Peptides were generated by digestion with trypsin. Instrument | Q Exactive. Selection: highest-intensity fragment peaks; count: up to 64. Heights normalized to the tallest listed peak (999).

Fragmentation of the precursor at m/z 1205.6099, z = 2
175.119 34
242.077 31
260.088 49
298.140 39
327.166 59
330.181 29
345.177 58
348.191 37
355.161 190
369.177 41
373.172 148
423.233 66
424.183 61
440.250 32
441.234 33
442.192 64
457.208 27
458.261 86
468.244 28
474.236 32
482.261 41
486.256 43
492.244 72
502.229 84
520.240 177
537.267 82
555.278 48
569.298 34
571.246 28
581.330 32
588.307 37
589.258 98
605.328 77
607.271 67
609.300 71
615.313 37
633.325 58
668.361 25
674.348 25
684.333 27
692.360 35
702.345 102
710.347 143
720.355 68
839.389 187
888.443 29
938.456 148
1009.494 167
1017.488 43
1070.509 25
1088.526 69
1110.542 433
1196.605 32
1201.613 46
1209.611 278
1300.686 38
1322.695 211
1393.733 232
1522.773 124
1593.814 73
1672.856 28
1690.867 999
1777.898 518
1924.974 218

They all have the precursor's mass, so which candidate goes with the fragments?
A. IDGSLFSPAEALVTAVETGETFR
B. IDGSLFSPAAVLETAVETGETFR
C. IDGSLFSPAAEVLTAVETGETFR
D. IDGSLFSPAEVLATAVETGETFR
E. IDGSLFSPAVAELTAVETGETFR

Best fit: A

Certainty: almost certain
Peak annotations: {"175.12": "y1+ +R", "423.23": "y3+ +TF", "609.30": "y5+ +GE", "710.35": "y6+ +T", "839.39": "y7+ +E", "938.46": "y8+ +V", "1009.49": "y9+ +A", "1110.54": "y10+ +T", "1209.61": "y11+ +V", "1322.70": "y12+ +L", "1393.73": "y13+ +A", "1522.77": "y14+ +E", "1593.81": "y15+ +A", "1690.87": "y16+ +P", "1777.90": "y17+ +S", "1924.97": "y18+ +F", "373.17": "b4+", "486.26": "b5+ +L", "633.33": "b6+ +F", "720.36": "b7+ +S", "888.44": "b9+ +PA", "1017.49": "b10+ +E", "1088.53": "b11+ +A", "1201.61": "b12+ +L", "1300.69": "b13+ +V", "1672.86": "y16-H2O+", "355.16": "b4-H2O+", "468.24": "b5-H2O+", "615.31": "b6-H2O+", "702.35": "b7-H2O+", "1070.51": "b11-H2O+", "345.18": "a4+", "458.26": "a5+", "605.33": "a6+", "692.36": "a7+", "1196.61": "p-H2O++", "242.08": "internal-DGS-H2O", "260.09": "internal-DGS", "298.14": "internal-PAE", "330.18": "internal-SLF-H2O", "348.19": "internal-SLF", "369.18": "internal-PAEA", "482.26": "internal-PAEAL", "581.33": "internal-PAEALV"}